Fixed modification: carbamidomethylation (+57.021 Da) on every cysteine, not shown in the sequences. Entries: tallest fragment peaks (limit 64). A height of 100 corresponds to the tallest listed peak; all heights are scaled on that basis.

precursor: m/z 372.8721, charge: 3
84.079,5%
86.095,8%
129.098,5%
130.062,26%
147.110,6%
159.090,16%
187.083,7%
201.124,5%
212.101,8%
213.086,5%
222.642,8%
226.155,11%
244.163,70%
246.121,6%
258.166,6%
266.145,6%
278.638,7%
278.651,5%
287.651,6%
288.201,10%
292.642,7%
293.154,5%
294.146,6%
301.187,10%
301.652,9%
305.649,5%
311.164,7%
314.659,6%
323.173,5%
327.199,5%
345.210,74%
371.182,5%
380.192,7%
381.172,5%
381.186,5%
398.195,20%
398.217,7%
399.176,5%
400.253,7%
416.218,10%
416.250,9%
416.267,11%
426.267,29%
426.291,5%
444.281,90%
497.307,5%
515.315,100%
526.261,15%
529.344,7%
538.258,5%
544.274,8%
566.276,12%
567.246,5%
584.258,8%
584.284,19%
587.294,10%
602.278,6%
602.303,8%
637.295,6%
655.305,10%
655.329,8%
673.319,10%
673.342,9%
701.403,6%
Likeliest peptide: QTVSWAVTPK
Confidence: high, 99%
Elemental formula: C51H81N13O15 | Monoisotopic mass: 1115.5975 Da | Error: -2.7 ppm | Backbone bonds with an ion: 5 of 9 | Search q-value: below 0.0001 | Precursor neutral mass: 1115.594 Da
Peaks accounted for:
84.079,5% (n/a)
86.095,8% (n/a)
129.098,5% (n/a)
130.062,26% (n/a)
147.110,6% (n/a)
159.090,16% (imm W)
187.083,7% (n/a)
201.124,5% (int(TV))
212.101,8% (b2-H2O)
213.086,5% (b2-NH3)
222.642,8% (y4²⁺)
226.155,11% (y2-H2O)
244.163,70% (y2)
246.121,6% (n/a)
258.166,6% (y5²⁺)
266.145,6% (n/a)
278.638,7% (n/a)
278.651,5% (n/a)
287.651,6% (n/a)
288.201,10% (n/a)
292.642,7% (n/a)
293.154,5% (n/a)
294.146,6% (n/a)
301.187,10% (a3)
301.652,9% (n/a)
305.649,5% (n/a)
311.164,7% (n/a)
314.659,6% (n/a)
323.173,5% (n/a)
327.199,5% (y3-H2O)
345.210,74% (y3)
371.182,5% (n/a)
380.192,7% (n/a)
381.172,5% (n/a)
381.186,5% (n/a)
398.195,20% (n/a)
398.217,7% (n/a)
399.176,5% (n/a)
400.253,7% (n/a)
416.218,10% (b4)
416.250,9% (n/a)
416.267,11% (n/a)
426.267,29% (y4-H2O)
426.291,5% (n/a)
444.281,90% (y4)
497.307,5% (y5-H2O)
515.315,100% (y5)
526.261,15% (n/a)
529.344,7% (n/a)
538.258,5% (n/a)
544.274,8% (n/a)
566.276,12% (n/a)
567.246,5% (n/a)
584.258,8% (n/a)
584.284,19% (b5-H2O)
587.294,10% (n/a)
602.278,6% (n/a)
602.303,8% (b5)
637.295,6% (n/a)
655.305,10% (n/a)
655.329,8% (b6-H2O)
673.319,10% (b6)
673.342,9% (n/a)
701.403,6% (y6)

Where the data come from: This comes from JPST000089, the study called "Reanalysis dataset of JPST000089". The sample under study is from Homo sapiens. Sample details: strain: TIG-120; material: dermal fibroblast cells. Proteins were proteolysed with trypsin. Acquired on TripleTOF 5600.